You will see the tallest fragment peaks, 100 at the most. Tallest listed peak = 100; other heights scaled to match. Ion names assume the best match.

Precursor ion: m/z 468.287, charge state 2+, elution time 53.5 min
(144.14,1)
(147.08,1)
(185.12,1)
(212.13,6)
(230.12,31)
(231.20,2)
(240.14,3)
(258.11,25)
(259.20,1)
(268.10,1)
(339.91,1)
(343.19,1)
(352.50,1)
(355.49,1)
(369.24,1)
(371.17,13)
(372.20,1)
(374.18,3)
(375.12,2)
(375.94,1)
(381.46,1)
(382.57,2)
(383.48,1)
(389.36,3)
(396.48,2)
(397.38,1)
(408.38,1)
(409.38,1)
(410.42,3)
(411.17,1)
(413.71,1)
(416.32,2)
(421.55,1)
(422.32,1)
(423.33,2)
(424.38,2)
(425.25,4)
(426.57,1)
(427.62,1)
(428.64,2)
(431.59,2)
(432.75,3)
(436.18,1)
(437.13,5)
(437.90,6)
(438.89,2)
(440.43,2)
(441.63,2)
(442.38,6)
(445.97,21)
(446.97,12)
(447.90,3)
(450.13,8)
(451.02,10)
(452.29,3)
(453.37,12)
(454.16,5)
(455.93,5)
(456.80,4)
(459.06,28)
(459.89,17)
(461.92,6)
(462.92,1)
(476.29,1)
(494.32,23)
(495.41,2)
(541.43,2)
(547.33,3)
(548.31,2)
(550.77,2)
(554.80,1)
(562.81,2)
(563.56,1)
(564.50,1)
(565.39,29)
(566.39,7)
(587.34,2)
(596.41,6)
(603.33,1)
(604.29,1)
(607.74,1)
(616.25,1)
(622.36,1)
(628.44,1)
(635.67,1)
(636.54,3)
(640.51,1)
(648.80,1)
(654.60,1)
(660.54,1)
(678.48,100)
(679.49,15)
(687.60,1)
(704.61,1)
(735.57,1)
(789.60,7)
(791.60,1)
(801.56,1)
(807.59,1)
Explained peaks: a2+ (230.12) | b2-H2O+ (240.14) | b2+ (258.11) | b3+ (371.17) | b3+ 13C (372.20) | y7++ (396.48) | b4-H2O+ (424.38) | b4+ (442.38) | y4+ (494.32) | y4+ 13C (495.41) | y5-H2O+ (547.33) | y5+ (565.39) | y5+ 13C (566.39) | y6+ (678.48) | y6+ 13C (679.49) | b7+ (789.60)
Putative IDs:
- (cam)-SLLAPLHK (fair, 80%)
Observed mass: 934.559 Da

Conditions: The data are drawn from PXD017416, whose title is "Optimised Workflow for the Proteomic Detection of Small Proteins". The analysed material came from Bacillus subtilis subsp. subtilis str. 168. Conditions of this sample: strain: 168 trp+; material: cells; extract: Lys-C digest; method: LTQ Orbitrap Elite, CID. The technique used to fragment the peptides was CID. MS2 resolution: low (0.5 m/z tolerance).